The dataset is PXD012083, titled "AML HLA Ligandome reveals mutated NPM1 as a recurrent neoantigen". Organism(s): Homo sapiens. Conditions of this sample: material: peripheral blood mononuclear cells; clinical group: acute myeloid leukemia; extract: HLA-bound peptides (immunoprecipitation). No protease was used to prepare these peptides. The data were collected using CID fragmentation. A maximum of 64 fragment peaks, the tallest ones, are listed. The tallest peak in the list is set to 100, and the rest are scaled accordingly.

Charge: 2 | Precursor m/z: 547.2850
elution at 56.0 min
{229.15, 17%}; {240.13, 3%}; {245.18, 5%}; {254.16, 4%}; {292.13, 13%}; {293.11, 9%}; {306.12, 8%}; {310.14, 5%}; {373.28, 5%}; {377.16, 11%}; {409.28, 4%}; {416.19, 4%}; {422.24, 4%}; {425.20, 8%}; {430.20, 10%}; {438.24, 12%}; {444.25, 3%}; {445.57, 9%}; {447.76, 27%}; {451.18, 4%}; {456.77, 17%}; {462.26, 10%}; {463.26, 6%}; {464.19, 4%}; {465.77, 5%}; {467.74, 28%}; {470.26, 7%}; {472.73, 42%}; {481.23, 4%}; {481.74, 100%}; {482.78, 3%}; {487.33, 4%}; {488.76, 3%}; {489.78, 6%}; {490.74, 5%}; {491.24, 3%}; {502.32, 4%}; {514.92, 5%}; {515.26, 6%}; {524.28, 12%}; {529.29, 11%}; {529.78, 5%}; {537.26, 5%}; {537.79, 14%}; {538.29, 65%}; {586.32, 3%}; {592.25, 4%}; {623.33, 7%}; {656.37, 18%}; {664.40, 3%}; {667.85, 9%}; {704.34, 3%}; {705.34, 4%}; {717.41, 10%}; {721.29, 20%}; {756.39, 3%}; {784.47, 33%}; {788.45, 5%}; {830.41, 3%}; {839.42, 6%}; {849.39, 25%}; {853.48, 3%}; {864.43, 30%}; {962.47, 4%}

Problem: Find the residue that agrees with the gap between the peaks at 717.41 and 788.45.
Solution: It works out to 71.04, which fits alanine (A) (residue mass 71.04).

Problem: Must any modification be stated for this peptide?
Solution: Yes. To report: cyclisation to pyroglutamate on the N-terminus.

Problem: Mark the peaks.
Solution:
y2 +LI 245.18
y3 +K 373.28
y4 +E 502.32
y6 +SQ 717.41
y7 +A 788.45
y8(2+) +H 463.26
b3 +[Gln->pyro-Glu]-QGH 306.12
b4 +A 377.16
b5 +S 464.19
b6 +Q 592.25
b7 +E 721.29
b8 +K 849.39
b8(2+) 425.20
b9 +L 962.47
b9(2+) 481.74
b8-H2O(2+) 416.19
b9-H2O(2+) 472.73

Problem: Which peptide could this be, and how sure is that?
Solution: [Gln->pyro-Glu]-QGHASQEKLI
Estimated confidence: almost certain
Runners-up: n/a